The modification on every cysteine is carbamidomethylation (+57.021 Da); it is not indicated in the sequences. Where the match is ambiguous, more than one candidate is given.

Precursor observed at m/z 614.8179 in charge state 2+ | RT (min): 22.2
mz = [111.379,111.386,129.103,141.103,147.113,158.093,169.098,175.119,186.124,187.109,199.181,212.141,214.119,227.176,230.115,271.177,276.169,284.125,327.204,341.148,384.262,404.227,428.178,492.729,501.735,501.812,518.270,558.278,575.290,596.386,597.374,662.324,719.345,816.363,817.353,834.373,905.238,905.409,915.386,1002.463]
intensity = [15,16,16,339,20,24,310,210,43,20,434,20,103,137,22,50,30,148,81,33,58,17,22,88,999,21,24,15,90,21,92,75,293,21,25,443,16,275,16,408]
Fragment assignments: 175.119 (y1 +R), 276.169 (y2 +T), 404.227 (y3 +Q), 518.270 (y4 +N), 575.290 (y5 +G), 662.324 (y6 +S), 719.345 (y7 +G), 834.373 (y8 +D), 905.409 (y9 +A), 1002.463 (y10 +P), 501.735 (y10 2+), 558.278 (y11 2+ +I), 227.176 (b2 +II), 158.093 (y1-NH3), 816.363 (y8-H2O), 817.353 (y8-NH3), 492.729 (y10-H2O 2+), 199.181 (a2), 141.103 (int(PA-CO)), 169.098 (int(PA)), 230.115 (int(QT)), 284.125 (int(PAD)), 341.148 (int(PADG)), 428.178 (int(PADGS))
Best hit: IIPADGSGNQTR [99%]
Modified residues: none
Calculated mass: 1227.6208 Da
Intensity explained: 88%
Precursor neutral mass: 1227.621 Da

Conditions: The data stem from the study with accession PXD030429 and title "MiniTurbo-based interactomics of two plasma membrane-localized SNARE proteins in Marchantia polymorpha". Source organism: Marchantia polymorpha. The study sets up miniTurbo-based proximity biotin labelling in the liverwort Marchantia polymorpha, using the plasma membrane SNARE proteins MpSYP12A and MpSYP13B as baits. Streptavidin pulldowns are compared with a Myc co-immunoprecipitation approach to identify candidate interactors of each SNARE. Digestion of the proteins employed trypsin. Recorded with HCD fragmentation (instrument: Q Exactive).